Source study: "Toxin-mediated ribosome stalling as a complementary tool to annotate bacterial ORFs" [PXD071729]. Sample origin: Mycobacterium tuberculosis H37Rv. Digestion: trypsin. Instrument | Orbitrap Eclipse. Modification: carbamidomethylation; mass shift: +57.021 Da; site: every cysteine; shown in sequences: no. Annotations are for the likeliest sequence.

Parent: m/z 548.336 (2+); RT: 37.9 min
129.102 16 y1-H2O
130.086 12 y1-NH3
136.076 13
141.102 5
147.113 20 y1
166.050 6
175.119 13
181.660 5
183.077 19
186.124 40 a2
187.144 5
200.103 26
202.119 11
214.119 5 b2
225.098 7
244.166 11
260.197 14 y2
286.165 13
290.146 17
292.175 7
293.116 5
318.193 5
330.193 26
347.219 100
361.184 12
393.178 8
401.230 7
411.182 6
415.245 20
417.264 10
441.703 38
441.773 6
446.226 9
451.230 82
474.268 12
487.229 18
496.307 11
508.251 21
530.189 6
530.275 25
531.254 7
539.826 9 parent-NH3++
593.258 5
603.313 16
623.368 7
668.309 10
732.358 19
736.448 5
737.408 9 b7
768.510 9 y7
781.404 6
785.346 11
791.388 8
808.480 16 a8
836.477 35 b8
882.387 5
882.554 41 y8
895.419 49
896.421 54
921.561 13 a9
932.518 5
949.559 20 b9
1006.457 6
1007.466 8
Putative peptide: NVNGRPVVLK
How sure: near certain
Modified residues: none; Formula: C48H86N16O13; Calculated monoisotopic mass: 1094.6560 Da; Matched intensity: 24%; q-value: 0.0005; Neutral mass: 1094.657 Da